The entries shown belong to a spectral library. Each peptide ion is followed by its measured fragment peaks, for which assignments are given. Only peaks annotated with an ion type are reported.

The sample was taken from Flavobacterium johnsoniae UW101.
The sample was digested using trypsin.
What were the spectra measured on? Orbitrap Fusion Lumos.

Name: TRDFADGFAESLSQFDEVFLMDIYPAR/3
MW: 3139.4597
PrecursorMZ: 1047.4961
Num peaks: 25
175.119 18 y1
201.124 21 int(SL)
216.098 28 int(SQ)
229.119 13 int(EV)
263.104 15 int(DF)
326.182 22 y3-17
343.209 78 y3
506.272 42 y4
591.287 14 b5
619.357 69 y5
706.316 64 b6
734.383 50 y6
865.425 64 y7
910.408 44 b8
978.508 47 y8
981.443 43 b9
1110.484 37 b10
1125.578 100 y9
1197.512 30 b11
1224.641 27 y10
1282.603 30 a12
1310.600 25 b12
1311.602 31 b12+i
1353.684 23 y11
1468.712 29 y12
Probability correct: 99%

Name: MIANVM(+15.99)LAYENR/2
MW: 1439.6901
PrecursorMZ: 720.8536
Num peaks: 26
175.119 11 y1
186.087 15 int(AN)
217.137 100 a2
245.132 34 b2
285.155 6 int(ANV)
289.162 19 y2
316.169 10 b3
361.155 4 int(NVM(+15.99))
418.206 10 y3
430.211 8 b4
432.192 5 int(ANVM(+15.99))
501.286 4 a5
512.254 6 b5-17
529.280 6 b5
581.269 22 y4
652.306 40 y5
765.390 43 y6
848.428 47 y7-64
912.425 42 y7
947.496 19 y8-64
1011.496 13 y8
1061.538 29 y9-64
1125.541 14 y9
1132.576 48 y10-64
1179.542 7 y10-17
1196.576 29 y10
Probability correct: 99%

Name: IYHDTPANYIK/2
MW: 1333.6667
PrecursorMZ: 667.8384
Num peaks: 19
129.102 67 y1-18
130.086 36 y1-17
136.075 53 imm(Y)
147.112 46 y1
249.160 24 a2
253.092 36 int(HD)
260.197 23 y2
414.213 26 b3
529.766 100 y9(2+)
611.296 16 y10(2+)
611.797 19 y10(2+)+i
612.275 15 b5-18
630.285 16 b5
705.390 55 y6
806.439 47 y7
912.418 35 b8
921.466 67 y8
1058.518 21 y9
1075.481 41 b9
Probability correct: 99%